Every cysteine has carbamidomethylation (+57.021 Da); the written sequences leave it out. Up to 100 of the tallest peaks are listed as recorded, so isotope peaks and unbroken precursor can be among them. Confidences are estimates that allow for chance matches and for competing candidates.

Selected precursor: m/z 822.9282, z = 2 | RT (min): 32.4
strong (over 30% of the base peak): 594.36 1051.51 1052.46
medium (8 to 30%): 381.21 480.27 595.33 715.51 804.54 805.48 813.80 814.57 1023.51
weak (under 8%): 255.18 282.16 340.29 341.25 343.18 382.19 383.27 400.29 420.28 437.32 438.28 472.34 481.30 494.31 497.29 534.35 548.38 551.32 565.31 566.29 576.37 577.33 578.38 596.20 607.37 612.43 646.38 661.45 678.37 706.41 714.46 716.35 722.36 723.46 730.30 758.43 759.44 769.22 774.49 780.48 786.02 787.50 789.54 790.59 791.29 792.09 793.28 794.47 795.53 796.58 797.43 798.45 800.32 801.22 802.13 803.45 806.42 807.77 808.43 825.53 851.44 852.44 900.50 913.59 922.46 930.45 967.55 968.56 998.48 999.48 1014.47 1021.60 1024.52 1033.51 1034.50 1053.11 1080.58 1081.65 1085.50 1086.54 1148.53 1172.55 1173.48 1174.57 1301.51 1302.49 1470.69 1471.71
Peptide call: FSSSRLFPEPPPQR (prob. 99%)
Formula: C75H113N21O21
Calculated mass: 1643.8420 Da
Precursor mass error: -0.1 ppm
Intensity explained: 68%
Bond coverage: 7 of 13
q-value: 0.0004
Measured neutral mass: 1643.842 Da
Matched peaks:
m/z 400.29: y3
m/z 497.29: y4
m/z 594.36: y5
m/z 967.55: y8
m/z 1080.58: y9
m/z 565.31: b5
m/z 922.46: b8
m/z 1051.51: b9
m/z 1148.53: b10
m/z 1470.69: b13
m/z 480.27: y4-NH3
m/z 577.33: y5-NH3
m/z 808.43: b7-NH3
m/z 1033.51: b9-H2O
m/z 381.21: a4
m/z 797.43: a7
m/z 1023.51: a9
m/z 813.80: parent-H2O^2+
m/z 481.30: y4-NH3 isotope
m/z 566.29: b5 isotope
m/z 578.38: y5-NH3 isotope
m/z 595.33: y5 isotope
m/z 968.56: y8 isotope
m/z 1052.46: b9 isotope
m/z 1081.65: y9 isotope
m/z 1471.71: b13 isotope

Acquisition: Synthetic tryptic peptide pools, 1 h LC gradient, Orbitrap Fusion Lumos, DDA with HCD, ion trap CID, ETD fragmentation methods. Fragmentation was carried out by CID. Fragment tolerance: 0.5 m/z. Source: synthetic peptides.